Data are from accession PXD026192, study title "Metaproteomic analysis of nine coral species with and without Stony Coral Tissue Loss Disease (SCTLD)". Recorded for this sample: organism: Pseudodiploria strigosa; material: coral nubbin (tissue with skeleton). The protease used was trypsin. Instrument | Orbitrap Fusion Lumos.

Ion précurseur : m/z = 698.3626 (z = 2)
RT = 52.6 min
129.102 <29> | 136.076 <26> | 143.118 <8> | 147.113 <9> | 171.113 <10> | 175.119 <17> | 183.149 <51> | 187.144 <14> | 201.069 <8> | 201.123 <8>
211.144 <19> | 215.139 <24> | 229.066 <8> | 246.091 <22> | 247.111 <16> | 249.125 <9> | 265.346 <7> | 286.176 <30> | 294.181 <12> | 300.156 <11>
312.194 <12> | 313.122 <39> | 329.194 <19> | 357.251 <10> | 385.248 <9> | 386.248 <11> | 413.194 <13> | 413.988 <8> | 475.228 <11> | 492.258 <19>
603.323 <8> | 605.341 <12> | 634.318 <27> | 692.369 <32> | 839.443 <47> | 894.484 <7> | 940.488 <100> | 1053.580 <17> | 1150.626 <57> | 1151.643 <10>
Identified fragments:
175.119 → y1
329.194 → y3
492.258 → y4
605.341 → y5
692.369 → y6
839.443 → y7
940.488 → y8
1053.580 → y9
1150.626 → y10
246.091 → b2
475.228 → y4-NH3
229.066 → b2-NH3
183.149 → internal PI-CO
187.144 → internal IT-CO
201.123 → internal SI
211.144 → internal PI
215.139 → internal IT
249.125 → internal TF
294.181 → internal PIT-H2O
312.194 → internal PIT
136.076 → imm Y
Proposed peptides:
#1 MNPITFSIYPGR [0.99]
Modified residues: none
Monoisotopic mass: 1394.7017 Da
Matched intensity: 67%
Cleavages seen: 9 of 11
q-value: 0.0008
Observed mass: 1394.711 Da